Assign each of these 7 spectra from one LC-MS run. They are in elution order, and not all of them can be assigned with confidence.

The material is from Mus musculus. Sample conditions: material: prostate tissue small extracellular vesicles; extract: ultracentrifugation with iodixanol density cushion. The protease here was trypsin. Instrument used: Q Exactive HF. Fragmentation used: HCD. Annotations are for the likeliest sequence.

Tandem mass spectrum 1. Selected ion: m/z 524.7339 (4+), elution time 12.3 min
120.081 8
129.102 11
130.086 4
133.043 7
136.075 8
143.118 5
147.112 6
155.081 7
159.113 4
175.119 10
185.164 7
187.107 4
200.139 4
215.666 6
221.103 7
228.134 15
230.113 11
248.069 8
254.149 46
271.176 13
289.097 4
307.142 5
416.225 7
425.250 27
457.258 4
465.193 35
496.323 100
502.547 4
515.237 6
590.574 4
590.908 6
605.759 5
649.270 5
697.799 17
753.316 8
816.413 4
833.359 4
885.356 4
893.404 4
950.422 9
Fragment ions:
y1: 147.11
y2: 307.14
y9++: 605.76
y10++: 649.27
y11++: 697.80
y14++: 885.36
y14+++: 590.57
b3: 228.13
y1-H2O: 129.10
y1-NH3: 130.09
y12-NH3++: 753.32
a3: 200.14
immonium C(cam): 133.04
y14+++ 13C: 590.91
Sequences that fit: {"GGLVSC(cam)QPSHC(cam)SPH(cam)EVC(cam)K": "15%", "GGLVSC(cam)QPSH(cam)C(cam)SPHEVC(cam)K": "10%", "GGLVSC(cam)QPSHC(cam)SPHE(cam)VC(cam)K": "10%", "something unlisted": "65%"}
The fragments leave the site open.
Neutral mass: 2094.906 Da

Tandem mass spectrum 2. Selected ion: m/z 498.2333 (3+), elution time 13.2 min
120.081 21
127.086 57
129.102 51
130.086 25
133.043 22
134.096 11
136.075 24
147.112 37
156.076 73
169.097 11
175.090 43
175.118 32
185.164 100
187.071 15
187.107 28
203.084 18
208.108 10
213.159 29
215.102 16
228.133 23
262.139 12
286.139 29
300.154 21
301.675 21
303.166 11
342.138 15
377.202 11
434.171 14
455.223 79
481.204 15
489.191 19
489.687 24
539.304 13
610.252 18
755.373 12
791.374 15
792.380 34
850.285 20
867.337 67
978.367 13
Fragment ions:
y1: 147.11
y2: 262.14
y5: 610.25
y7: 867.34
y7++: 434.17
b2: 213.16
y1-H2O: 129.10
y1-NH3: 130.09
y8-NH3: 978.37
y8-H2O++: 489.19
y8-NH3++: 489.69
a2: 185.16
int ADV: 286.14
int LAD: 300.15
immonium C(cam): 133.04
Sequences that fit: {"VLADVQPC(cam)HD(-h2o)NDK": "35%", "something unlisted": "65%"}
Neutral mass: 1491.678 Da

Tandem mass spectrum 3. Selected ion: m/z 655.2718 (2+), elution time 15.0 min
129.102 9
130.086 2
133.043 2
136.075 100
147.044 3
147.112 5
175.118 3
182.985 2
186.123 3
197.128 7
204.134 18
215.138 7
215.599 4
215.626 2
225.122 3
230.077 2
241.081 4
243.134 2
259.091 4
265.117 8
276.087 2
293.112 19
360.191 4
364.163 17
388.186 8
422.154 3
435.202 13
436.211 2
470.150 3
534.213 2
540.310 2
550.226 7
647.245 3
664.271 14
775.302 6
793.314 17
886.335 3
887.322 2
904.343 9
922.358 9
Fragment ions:
y1: 147.11
y2: 204.13
y3: 364.16
y4: 435.20
y5: 550.23
y6: 664.27
y7: 793.31
y8: 904.34
y9++: 534.21
b2: 243.13
y1-H2O: 129.10
y1-NH3: 130.09
y2-H2O: 186.12
y6-NH3: 647.25
y7-H2O: 775.30
y8-H2O: 886.34
y8-NH3: 887.32
b2-H2O: 225.12
b3-H2O: 388.19
a2: 215.14
int ND: 230.08
int E(-h2o)E: 241.08
int E(-h2o)END: 470.15
immonium C(cam): 133.04
immonium Y: 136.08
Sequences that fit: {"ELYE(-h2o)ENDAC(cam)GK": "80%", "something unlisted": "20%"}
Neutral mass: 1308.529 Da

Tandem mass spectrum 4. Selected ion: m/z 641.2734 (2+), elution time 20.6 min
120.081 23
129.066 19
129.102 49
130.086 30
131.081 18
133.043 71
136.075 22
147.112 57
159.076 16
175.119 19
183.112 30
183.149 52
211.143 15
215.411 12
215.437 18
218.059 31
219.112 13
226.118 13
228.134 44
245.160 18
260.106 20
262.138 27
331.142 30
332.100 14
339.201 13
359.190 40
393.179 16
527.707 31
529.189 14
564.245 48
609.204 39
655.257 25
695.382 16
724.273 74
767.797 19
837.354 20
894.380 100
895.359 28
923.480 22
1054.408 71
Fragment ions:
y1: 147.11
y2: 262.14
y3: 393.18
y5: 564.25
y6: 724.27
y7: 837.35
y8: 894.38
y9: 1054.41
y9++: 527.71
b2: 129.07
b3: 228.13
y1-H2O: 129.10
y1-NH3: 130.09
int C(cam)G: 218.06
int VC(cam): 260.11
int AVC(cam): 331.14
int C(cam)GN: 332.10
immonium C(cam): 133.04
Sequences that fit: {"GAVC(cam)GLC(cam)GNMDK": "99%"}
Mods: carbamidomethylation on C4 and carbamidomethylation on C7
Bond coverage: 9 of 11
Neutral mass: 1280.532 Da

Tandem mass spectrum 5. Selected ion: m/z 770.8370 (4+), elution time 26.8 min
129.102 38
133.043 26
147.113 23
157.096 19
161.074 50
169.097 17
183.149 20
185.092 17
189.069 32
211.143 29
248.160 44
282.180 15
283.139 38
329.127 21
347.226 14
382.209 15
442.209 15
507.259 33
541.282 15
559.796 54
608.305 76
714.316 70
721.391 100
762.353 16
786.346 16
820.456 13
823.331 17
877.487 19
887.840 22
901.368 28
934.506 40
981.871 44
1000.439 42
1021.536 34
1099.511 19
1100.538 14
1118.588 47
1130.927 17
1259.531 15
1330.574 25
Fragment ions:
y1: 147.11
y2: 248.16
y3: 347.23
y4: 507.26
y5: 608.31
y6: 721.39
y7: 820.46
y8: 877.49
y9: 934.51
y10: 1021.54
y11: 1118.59
y11++: 559.80
b2: 189.07
b16++: 981.87
b20++: 1130.93
y1-H2O: 129.10
a2: 161.07
int GV: 157.10
int PS: 185.09
int PGQ: 283.14
int PGQV: 382.21
immonium C(cam): 133.04
Sequences that fit: {"GMMC(cam)QDH(cam)SC(cam)KPGQVC(cam)EPSGGVLTC(cam)VTK": "10%", "GMMC(cam)QDHSC(cam)KPGQVC(cam)E(cam)PSGGVLTC(cam)VTK": "10%", "GMMC(cam)QD(cam)HSC(cam)KPGQVC(cam)EPSGGVLTC(cam)VTK": "10%", "something unlisted": "70%"}
The fragments leave the site open.
Neutral mass: 3079.319 Da

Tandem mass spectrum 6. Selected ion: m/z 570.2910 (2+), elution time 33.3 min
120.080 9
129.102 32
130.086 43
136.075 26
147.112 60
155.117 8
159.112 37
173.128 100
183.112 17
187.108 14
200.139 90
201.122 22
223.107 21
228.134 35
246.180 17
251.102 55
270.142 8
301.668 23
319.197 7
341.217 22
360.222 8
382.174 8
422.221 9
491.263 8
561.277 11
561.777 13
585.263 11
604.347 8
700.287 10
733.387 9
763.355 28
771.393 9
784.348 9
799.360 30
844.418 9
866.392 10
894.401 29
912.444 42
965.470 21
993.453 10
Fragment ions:
y1: 147.11
y2: 246.18
y5: 585.26
y6: 700.29
y7: 799.36
y8: 912.44
b2: 228.13
b3: 341.22
b7: 763.36
b8: 894.40
b9: 993.45
y1-H2O: 129.10
y1-NH3: 130.09
a2: 200.14
a9: 965.47
p-H2O++: 561.28
p-NH3++: 561.78
Sequences that fit: {"NLLVDGEMVK and a sodium ion in place of a proton (+21.982 Da), position not fixed by the fragments": "90%"}
Taxon: Mus musculus
Neutral mass: 1138.567 Da

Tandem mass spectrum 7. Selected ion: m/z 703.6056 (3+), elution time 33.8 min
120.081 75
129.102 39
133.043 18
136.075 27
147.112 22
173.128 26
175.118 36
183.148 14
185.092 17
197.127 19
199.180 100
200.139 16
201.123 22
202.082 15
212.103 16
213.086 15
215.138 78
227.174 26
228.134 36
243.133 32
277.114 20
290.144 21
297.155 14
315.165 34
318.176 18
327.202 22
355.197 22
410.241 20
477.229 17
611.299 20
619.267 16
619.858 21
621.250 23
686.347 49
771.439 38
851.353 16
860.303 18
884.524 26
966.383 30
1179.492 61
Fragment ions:
y1: 147.11
y3: 318.18
y6: 619.27
y15++: 860.30
b2: 243.13
y1-H2O: 129.10
a2: 215.14
immonium F: 120.08
immonium C(cam): 133.04
Sequences that fit: {"EIFPNQMSDDC(cam)MDADGNK with a sodium ion in place of a proton (+21.982 Da); the site is not settled": "40%", "something unlisted": "60%"}
Neutral mass: 2107.795 Da